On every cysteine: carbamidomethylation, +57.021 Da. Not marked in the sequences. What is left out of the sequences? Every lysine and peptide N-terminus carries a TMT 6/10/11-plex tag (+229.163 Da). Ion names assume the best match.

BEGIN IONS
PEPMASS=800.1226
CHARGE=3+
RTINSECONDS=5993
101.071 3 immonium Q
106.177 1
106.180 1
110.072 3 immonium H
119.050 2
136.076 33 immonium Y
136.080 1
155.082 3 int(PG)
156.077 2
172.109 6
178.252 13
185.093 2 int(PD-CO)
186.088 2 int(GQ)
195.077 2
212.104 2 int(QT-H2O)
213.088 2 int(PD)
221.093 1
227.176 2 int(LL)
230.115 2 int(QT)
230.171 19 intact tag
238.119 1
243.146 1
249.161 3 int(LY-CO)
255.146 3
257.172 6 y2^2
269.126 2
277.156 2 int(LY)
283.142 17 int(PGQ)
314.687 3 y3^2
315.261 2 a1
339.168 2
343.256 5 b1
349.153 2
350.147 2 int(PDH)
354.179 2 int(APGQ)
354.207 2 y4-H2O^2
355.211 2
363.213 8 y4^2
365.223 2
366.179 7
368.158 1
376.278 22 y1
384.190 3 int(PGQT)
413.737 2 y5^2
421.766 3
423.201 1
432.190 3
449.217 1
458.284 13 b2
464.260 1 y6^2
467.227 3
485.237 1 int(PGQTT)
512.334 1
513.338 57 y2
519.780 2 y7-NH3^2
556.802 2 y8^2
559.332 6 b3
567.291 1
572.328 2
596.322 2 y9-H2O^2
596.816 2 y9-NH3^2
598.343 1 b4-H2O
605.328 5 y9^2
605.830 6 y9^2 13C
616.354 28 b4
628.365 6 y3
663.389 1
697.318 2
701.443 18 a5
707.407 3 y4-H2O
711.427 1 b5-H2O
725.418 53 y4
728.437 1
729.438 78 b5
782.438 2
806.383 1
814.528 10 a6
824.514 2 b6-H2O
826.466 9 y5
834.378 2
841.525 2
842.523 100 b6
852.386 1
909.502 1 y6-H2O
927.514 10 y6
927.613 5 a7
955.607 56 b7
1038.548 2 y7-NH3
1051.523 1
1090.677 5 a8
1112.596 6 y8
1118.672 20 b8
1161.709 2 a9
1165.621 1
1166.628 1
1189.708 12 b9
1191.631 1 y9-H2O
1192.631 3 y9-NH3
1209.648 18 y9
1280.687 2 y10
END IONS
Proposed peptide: LDTGLLLYAPGQTTPDHK, probability 99%
Formula: C103[13C]8H178N24[15N]2O32
Monoisotopic mass: 2397.3310 Da
Mass error: +6.3 ppm
Matched intensity: 89%
Cleavages seen: 16 of 17
Protein: Cupin 2 conserved barrel domain protein (Dhaf_1608, B8FPD2)
Protein positions: 28-45
Observed mass: 2397.346 Da

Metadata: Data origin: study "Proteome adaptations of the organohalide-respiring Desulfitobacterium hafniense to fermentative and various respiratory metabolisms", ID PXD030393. This sample is of Desulfitobacterium hafniense DCB-2 origin. Recorded for this sample: strain: DCB-2; material: cells; extract: OFF-Gel peptide fraction; fraction: 05. The digestion used trypsin. MS2 spectra: HCD, acquired on Orbitrap Fusion Lumos.